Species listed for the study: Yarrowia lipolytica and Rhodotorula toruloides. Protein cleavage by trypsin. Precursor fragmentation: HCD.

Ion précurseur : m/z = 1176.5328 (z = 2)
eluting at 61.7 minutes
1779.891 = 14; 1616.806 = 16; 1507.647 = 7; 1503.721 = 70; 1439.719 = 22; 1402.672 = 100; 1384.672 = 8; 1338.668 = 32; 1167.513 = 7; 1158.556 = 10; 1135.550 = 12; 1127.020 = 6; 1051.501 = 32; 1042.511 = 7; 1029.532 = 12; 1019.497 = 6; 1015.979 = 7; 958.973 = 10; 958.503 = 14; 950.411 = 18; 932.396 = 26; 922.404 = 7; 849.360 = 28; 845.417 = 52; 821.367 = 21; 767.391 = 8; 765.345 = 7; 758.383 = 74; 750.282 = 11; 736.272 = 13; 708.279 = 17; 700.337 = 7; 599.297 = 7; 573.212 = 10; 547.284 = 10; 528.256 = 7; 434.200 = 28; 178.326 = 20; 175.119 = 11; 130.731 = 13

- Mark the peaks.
  y1 +R (175.119); y4 +GSD (434.200); y5 +I (547.284); y7 +PN (758.383); y8 +S (845.417); y9 +L (958.503); y10 +A (1029.532); y13 +PEM(ox) (1402.672); y14 +T (1503.721); y15 +I (1616.806); y16 +Y (1779.891); y17 2+ +H (958.973); y18 2+ +N (1015.979); y19 2+ +A (1051.501); y20 2+ +C(triox) (1127.020); b5 (573.212); b6 +Y (736.272); b7 +I (849.360); b8 +T (950.411); b13 (1507.647); y11-H2O (1158.556); y13-CH4SO (1338.668); y13-H2O (1384.672); y14-CH4SO (1439.719); y19-H2O 2+ (1042.511); b8-H2O (932.396); a6 (708.279); a7 (821.367); precursor-H2O 2+ (1167.513); NHYI internal (528.256)

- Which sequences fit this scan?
  VC(triox)ANHYITPEM(ox)ALSPNIGSDR - very likely

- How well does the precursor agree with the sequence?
  The mass error is -0.5 ppm, as the calculated m/z is 1176.5334.

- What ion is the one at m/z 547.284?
  The ion y5 gives the peak at m/z 547.284; it corresponds to the last 5 residues (IGSDR), charge 1+.

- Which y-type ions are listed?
  y1, y4, y5, y7, y8, y9, y10, y13, y14, y15, y16, y17, y18, y19 and y20.

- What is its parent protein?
  Ran-specific GTPase-activating protein (Rt10032_c01g0061, A0A511K989, Rhodotorula toruloides), residues 89 to 109 (other genes whose proteins hold it: 2).